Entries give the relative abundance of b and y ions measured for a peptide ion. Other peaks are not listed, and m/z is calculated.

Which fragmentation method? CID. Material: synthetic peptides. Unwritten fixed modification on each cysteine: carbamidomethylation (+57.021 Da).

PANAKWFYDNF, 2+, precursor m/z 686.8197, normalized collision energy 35
(280.129,170) [y2] / (283.140,170) [b3]
(334.679,40) [b6++] / (354.177,200) [b4]
(395.156,130) [y3] / (408.214,30) [b7++]
(482.272,300) [b5] / (489.745,70) [b8++]
(510.235,40) [y7++] / (545.753,40) [y8++]
(547.259,290) [b9++] / (558.219,330) [y4]
(602.775,50) [y9++] / (604.280,999) [b10++]
(638.293,60) [y10++] / (668.352,659) [b6]
(705.288,130) [y5] / (815.420,729) [b7]
(891.367,300) [y6] / (978.483,500) [b8]
(1019.462,220) [y7] / (1090.499,100) [y8]
(1093.510,529) [b9] / (1204.542,330) [y9]
(1207.553,50) [b10] / (1275.579,60) [y10]

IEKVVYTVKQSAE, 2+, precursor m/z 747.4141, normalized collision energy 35
(243.134,31) [b2] / (366.718,46) [b6++]
(371.229,154) [b3] / (417.242,31) [b7++]
(434.188,77) [y4] / (463.235,15) [y8++]
(470.297,476) [b4] / (512.769,15) [y9++]
(530.824,31) [b9++] / (562.283,492) [y5]
(569.366,476) [b5] / (594.853,92) [b10++]
(626.351,676) [y11++] / (638.369,292) [b11++]
(661.352,261) [y6] / (673.888,569) [b12++]
(732.429,292) [b6] / (762.399,369) [y7]
(833.477,184) [b7] / (925.463,999) [y8]
(932.545,369) [b8] / (1024.531,815) [y9]
(1060.640,138) [b9] / (1123.599,338) [y10]
(1188.699,108) [b10] / (1251.694,61) [y11]
(1275.731,46) [b11]

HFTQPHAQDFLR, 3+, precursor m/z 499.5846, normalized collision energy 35
(175.119,40) [y1] / (257.624,190) [b4++]
(285.135,420) [b2] / (288.203,20) [y2]
(375.201,450) [y6++] / (386.182,60) [b3]
(410.198,150) [b7++] / (435.271,340) [y3]
(443.730,60) [y7++] / (474.228,100) [b8++]
(492.257,460) [y8++] / (514.241,130) [b4]
(531.741,330) [b9++] / (550.298,130) [y4]
(556.286,30) [y9++] / (605.275,140) [b10++]
(606.810,430) [y10++] / (611.294,70) [b5]
(661.817,70) [b11++] / (678.357,320) [y5]
(680.344,999) [y11++] / (748.353,60) [b6]
(749.394,589) [y6] / (886.453,70) [y7]
(983.506,290) [y8]

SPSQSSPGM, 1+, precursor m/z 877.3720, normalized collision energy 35
(304.133,230) [y3] / (391.165,115) [y4]
(400.183,346) [b4] / (478.197,38) [y5]
(487.215,230) [b5] / (574.247,999) [b6]
(606.255,90) [y6] / (671.299,51) [b7]
(693.287,205) [y7] / (728.321,128) [b8]
(790.340,51) [y8]

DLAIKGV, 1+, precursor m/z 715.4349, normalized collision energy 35
(229.118,300) [b2] / (300.155,999) [b3]
(303.203,360) [y3] / (413.239,539) [b4]
(416.287,140) [y4] / (487.324,80) [y5]
(541.334,70) [b5] / (598.356,300) [b6]
(600.408,170) [y6]

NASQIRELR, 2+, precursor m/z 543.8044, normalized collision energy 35
(175.119,150) [y1] / (186.087,50) [b2]
(273.119,20) [b3] / (288.203,999) [y2]
(400.206,20) [b7++] / (401.178,10) [b4]
(407.748,20) [y6++] / (417.246,60) [y3]
(451.264,70) [y7++] / (456.749,20) [b8++]
(486.783,100) [y8++] / (514.262,50) [b5]
(573.347,10) [y4] / (670.363,100) [b6]
(686.431,20) [y5] / (799.406,959) [b7]
(901.521,10) [y7] / (912.490,180) [b8]

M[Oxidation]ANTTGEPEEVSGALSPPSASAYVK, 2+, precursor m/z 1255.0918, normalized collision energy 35
(567.314,30) [y5] / (638.351,20) [y6]
(721.282,40) [b7] / (725.383,10) [y7]
(822.436,30) [y8] / (919.488,999) [y9]
(1006.520,390) [y10] / (1076.420,30) [b10]
(1119.604,110) [y11] / (1175.489,80) [b11]
(1190.642,30) [y12] / (1247.663,20) [y13]
(1319.542,10) [b13] / (1334.695,170) [y14]
(1390.579,40) [b14] / (1433.763,50) [y15]
(1503.663,120) [b15] / (1562.806,30) [y16]
(1590.695,260) [b16] / (1788.901,190) [y18]
(1974.965,20) [y20]